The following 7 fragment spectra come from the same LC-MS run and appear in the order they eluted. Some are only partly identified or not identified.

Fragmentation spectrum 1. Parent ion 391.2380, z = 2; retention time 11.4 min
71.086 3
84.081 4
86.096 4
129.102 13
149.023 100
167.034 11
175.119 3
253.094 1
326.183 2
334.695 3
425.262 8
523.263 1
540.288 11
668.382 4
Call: unidentified

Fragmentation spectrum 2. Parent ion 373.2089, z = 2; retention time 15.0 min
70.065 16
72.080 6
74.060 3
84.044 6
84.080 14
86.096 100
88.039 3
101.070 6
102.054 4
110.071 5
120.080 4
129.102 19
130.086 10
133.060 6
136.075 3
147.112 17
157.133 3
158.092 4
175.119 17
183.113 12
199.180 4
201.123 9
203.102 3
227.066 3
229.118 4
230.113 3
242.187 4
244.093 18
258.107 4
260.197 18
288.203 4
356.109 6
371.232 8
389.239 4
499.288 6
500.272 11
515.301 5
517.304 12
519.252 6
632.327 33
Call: LDAEGLK - medium
Peak identities: 84.044 (imm. E-H2O), 84.080 (imm. K-NH3), 86.096 (imm. L/I), 88.039 (imm. D), 102.054 (imm. E), 129.102 (y1-H2O+), 130.086 (y1-NH3+), 147.112 (y1+), 201.123 (a2+), 229.118 (b2+), 242.187 (y2-H2O+), 258.107 (internal AEG), 260.197 (y2+), 499.288 (y5-H2O+), 500.272 (y5-NH3+), 517.304 (y5+), 632.327 (y6+)

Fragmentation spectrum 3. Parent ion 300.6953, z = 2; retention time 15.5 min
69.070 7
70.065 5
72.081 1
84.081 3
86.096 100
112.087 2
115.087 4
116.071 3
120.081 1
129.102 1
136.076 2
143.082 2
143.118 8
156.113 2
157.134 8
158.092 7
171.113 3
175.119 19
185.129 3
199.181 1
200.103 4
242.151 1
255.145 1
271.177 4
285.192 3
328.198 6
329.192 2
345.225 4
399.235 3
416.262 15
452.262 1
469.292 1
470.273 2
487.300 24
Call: no reliable match

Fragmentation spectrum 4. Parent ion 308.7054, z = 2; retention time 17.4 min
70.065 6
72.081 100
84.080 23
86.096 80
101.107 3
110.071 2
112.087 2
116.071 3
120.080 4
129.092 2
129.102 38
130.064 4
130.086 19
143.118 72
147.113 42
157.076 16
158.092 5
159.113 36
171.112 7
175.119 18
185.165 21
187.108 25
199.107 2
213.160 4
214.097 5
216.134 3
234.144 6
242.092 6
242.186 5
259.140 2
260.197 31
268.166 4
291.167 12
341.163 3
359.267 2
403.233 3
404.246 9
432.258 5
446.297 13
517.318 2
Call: no peptide assigned

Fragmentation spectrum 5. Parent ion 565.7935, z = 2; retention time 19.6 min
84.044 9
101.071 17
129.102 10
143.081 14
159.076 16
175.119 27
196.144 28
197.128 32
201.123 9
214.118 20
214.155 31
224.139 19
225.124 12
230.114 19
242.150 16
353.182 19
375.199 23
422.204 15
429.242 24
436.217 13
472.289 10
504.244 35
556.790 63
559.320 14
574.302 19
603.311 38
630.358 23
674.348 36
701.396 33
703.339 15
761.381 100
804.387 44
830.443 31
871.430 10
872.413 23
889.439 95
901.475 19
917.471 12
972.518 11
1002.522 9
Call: QLQSAVEAER - high
Mods: none
Calculated monoisotopic mass: 1129.5728 Da
Share of listed intensity explained: 59%
Cleavages seen: 8 of 9
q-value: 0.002
Species: Toxoplasma gondii
Peak identities: 84.044 (imm. E-H2O), 101.071 (a1+), 175.119 (y1+), 214.155 (a2+), 224.139 (b2-H2O+), 225.124 (b2-NH3+), 242.150 (b2+), 353.182 (b3-NH3+), 375.199 (y3+), 436.217 (y8-H2O++), 504.244 (y4+), 556.790 (p-H2O++), 603.311 (y5+), 674.348 (y6+), 761.381 (y7+), 871.430 (y8-H2O+), 872.413 (y8-NH3+), 889.439 (y8+), 1002.522 (y9+)
Further peaks fit a co-eluting peptide: SAAAEAASPSIR (2+), giving 159.076 (b2+), 230.114 (b3+), 472.289 (y4+), 559.320 (y5+), 630.358 (y6+), 701.396 (y7+), 830.443 (y8+), 901.475 (y9+), 972.518 (y10+)

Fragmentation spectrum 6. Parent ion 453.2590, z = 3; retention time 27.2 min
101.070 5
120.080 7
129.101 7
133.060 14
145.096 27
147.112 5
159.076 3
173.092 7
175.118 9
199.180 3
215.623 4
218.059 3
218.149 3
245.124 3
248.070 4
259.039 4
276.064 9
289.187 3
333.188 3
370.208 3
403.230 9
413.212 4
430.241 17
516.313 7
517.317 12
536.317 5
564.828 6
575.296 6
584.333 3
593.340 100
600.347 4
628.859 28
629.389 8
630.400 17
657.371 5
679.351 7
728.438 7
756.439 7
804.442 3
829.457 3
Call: ASRGGLRAAAGTAAK - low
Peak identities: 129.101 (y1-H2O+), 145.096 (y3++), 147.112 (y1+), 159.076 (b2+), 218.149 (y2+), 289.187 (y3+), 600.347 (y13++)

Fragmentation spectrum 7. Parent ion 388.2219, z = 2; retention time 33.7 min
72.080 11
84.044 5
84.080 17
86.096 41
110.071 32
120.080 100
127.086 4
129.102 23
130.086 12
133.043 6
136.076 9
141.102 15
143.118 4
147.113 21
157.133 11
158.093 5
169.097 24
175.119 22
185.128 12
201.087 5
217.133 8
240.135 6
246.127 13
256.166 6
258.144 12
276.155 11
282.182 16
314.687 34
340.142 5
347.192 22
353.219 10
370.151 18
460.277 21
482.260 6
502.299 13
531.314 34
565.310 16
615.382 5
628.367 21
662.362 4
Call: FPALAEK - fairly high
Mods: none
Calculated monoisotopic mass: 774.4276 Da
Share of listed intensity explained: 74%
Cleavages seen: 6 of 6
Peak identities: 84.044 (imm. E-H2O), 84.080 (imm. K-NH3), 86.096 (imm. L/I), 120.080 (imm. F), 129.102 (y1-H2O+), 130.086 (y1-NH3+), 141.102 (internal PA-CO), 147.113 (y1+), 157.133 (internal AL-CO), 169.097 (internal PA), 185.128 (internal AL), 201.087 (internal AE), 217.133 (a2+), 256.166 (internal ALA), 258.144 (y2-H2O+), 276.155 (y2+), 282.182 (internal PAL), 314.687 (y6++), 347.192 (y3+), 353.219 (internal PALA), 460.277 (y4+), 482.260 (internal PALAE), 531.314 (y5+), 628.367 (y6+)

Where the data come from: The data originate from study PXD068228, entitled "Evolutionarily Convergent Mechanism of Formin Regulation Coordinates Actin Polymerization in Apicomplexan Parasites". Sample organism: Toxoplasma gondii ME49. Conditions of this sample: strain: ME49; extract: in-gel tryptic digest. Proteins were proteolysed with trypsin. Measured on Orbitrap Eclipse.